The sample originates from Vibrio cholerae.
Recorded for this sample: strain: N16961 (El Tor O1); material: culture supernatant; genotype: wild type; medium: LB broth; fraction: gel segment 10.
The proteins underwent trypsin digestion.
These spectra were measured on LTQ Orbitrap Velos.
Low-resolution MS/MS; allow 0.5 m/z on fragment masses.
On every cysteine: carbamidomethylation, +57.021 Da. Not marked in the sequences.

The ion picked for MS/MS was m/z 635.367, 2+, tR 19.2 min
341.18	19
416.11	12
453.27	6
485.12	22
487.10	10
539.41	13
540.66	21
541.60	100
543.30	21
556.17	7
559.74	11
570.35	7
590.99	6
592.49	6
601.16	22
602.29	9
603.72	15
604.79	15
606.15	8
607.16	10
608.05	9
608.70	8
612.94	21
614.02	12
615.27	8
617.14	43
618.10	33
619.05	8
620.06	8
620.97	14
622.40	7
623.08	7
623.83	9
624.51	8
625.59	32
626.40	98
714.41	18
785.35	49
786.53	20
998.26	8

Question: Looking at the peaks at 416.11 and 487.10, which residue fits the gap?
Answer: Taking the difference yields 70.99, in agreement with alanine (A), residue mass 71.04.

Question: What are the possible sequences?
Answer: IASNVALNAQLR
Certainty: firm, 99%
Alternative assignments: none in contention

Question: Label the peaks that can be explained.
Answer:
416.11 → y3
487.10 → y4
601.16 → y5
714.41 → y6
785.35 → y7
543.30 → y10++
485.12 → b5
556.17 → b6
626.40 → parent-H2O++
602.29 → y5 iso1
786.53 → y7 iso1

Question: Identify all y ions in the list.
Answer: y3, y4, y5, y6, y7 and y10.

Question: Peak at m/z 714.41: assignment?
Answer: The ion y6 accounts for m/z 714.41: the last 6 residues (LNAQLR), charge 1+.